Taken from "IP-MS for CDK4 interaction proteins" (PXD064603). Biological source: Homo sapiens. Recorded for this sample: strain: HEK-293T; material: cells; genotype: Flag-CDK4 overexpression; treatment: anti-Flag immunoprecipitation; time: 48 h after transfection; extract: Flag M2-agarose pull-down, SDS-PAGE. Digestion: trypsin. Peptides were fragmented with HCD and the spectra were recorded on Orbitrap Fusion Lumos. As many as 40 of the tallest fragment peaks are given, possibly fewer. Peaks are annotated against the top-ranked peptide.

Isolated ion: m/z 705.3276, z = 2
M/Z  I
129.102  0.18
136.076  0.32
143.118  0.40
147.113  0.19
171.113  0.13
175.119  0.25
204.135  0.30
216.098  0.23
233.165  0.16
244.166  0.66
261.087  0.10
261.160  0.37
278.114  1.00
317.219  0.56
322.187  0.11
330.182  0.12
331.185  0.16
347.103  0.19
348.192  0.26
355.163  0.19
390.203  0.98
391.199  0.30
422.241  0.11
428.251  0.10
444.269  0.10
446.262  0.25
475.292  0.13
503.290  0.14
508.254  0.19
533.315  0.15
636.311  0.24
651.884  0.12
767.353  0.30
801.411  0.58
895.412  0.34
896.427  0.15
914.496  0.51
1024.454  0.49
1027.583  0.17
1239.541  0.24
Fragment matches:
mz,ion
175.12,y1 +R
322.19,y2 +F
508.25,y3 +E(+57.02)
636.31,y4 +Q
767.35,y5 +M
895.41,y6 +Q
1024.45,y7 +E
1239.54,y9 +SQ
171.11,b2 +GI
143.12,a2
Leading candidate: GISQEQMQE(+57.02)FR
Probability correct: 0.90
PTMs: carbamidomethylation on E9; Error: +0.1 ppm; From protein: Alpha-actinin-4 (ACTN4, O43707); Location: 761-771; Organism: Homo sapiens; Precursor neutral mass: 1408.641 Da